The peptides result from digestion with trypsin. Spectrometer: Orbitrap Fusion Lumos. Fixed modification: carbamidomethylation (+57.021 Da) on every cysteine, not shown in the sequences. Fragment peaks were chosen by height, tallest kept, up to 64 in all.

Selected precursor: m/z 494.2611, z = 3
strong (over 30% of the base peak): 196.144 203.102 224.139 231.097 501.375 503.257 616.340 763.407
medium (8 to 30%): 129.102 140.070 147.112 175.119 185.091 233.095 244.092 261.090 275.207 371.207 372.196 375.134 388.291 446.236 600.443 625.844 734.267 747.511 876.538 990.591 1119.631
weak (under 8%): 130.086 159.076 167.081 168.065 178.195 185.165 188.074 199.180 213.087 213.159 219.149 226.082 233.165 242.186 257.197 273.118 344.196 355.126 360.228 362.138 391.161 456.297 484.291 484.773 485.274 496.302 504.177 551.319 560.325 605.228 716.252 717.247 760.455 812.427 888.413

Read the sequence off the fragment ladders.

Precursor: m/z 494.2611; charge: 3+; neutral mass: 1479.761 Da.

y-ion ladder, read starting at the C-terminus, from H2O plus a proton (19.018):
y1 147.112: +128.094 = K
y2 275.207: +128.095 = K
y3 388.291: +113.084 = L/I
y4 501.375: +113.084 = L/I
y5 600.443: +99.068 = V
y6 747.511: +147.068 = F
y8 990.591: +243.080 = a mass that would fit D + Q, or E + N
y9 1119.631: +129.040 = E
Going from the last y ion to the whole peptide (MH+): 361.14 = a stretch that the mass alone does not identify

b ladder (N-terminus first), start = proton (1.007):
b2 231.097: +230.090 = a mass that would fit E + T, or M + V
b3 362.138: +131.041 = M
b5 605.228: +243.090 = a mass that would fit D + Q, or E + N, or G + W
b6 734.267: +129.039 = E

Across the two ladders, b 605.228 to the complement of y 990.591: 114.04 = N

Combined: [gap 230.090]MENEFVLLKK. These steps give only the mass of each gap. Any L could be I.

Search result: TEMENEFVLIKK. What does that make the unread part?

The gap of 230.090 is TE, calculated 230.090.
Calculated mass 1479.764 Da; observed 1479.761 Da.

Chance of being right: 99%
Interpreted peaks:
| m/z | ion |
|---|---|
| 129.102 | y1-H2O |
| 130.086 | y1-NH3 |
| 147.112 | y1 |
| 203.102 | a2 |
| 213.087 | b2-H2O |
| 231.097 | b2 |
| 257.197 | y2-H2O |
| 275.207 | y2 |
| 360.228 | internal-FVL |
| 362.138 | b3 |
| 375.134 | internal-MEN |
| 388.291 | y3 |
| 391.161 | internal-NEF |
| 501.375 | y4 |
| 504.177 | internal-EMEN |
| 551.319 | y9-H2O++ |
| 560.325 | y9++ |
| 600.443 | y5 |
| 605.228 | b5 |
| 625.844 | y10++ |
| 716.252 | b6-H2O |
| 734.267 | b6 |
| 747.511 | y6 |
| 990.591 | y8 |
| 1119.631 | y9 |